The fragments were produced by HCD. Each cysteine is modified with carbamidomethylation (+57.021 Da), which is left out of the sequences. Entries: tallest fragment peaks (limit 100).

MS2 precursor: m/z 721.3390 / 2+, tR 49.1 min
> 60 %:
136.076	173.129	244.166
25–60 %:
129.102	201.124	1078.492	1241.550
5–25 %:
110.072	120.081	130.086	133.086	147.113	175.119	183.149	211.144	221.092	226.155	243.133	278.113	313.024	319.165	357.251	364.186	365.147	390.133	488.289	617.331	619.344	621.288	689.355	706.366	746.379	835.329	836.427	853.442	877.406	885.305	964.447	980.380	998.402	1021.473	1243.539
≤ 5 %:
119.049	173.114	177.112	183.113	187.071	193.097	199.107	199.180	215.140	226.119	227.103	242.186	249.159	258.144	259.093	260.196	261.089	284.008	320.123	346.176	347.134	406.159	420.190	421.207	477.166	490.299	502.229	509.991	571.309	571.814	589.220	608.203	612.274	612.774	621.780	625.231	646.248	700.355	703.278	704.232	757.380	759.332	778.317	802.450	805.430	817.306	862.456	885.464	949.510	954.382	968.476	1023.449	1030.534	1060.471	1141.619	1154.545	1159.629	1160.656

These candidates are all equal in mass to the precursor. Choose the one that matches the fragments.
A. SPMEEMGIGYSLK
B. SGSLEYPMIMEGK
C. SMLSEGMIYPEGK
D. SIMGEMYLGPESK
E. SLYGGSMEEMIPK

E, i.e. SLYGGSMEEMIPK. Series b and y, matched ions: 2 for A, 2 for B, 2 for C, 4 for D and 16 for E.

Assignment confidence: 0.99
Annotation:
136.076 → imm(Y)
173.129 → a2
244.166 → y2
1078.492 → y10
201.124 → b2
129.102 → y1-H2O
1241.550 → y11
1021.473 → y9
746.379 → y6
221.092 → internal YG
147.113 → y1
357.251 → y3
226.155 → y2-H2O
964.447 → y8
877.406 → y7
617.331 → y5
130.086 → y1-NH3
278.113 → internal YGG
488.289 → y4
211.144 → internal IP
621.288 → y11++
364.186 → b3
390.133 → internal MEE
365.147 → internal YGGS
183.149 → internal IP-CO
193.097 → internal YG-CO
1060.471 → y10-H2O
477.166 → internal SMEE
612.774 → y11-NH3++
183.113 → b2-H2O
502.229 → y9-H2O++
954.382 → b9
261.089 → internal ME
346.176 → b3-H2O
421.207 → b4
259.093 → internal EE
612.274 → y11-H2O++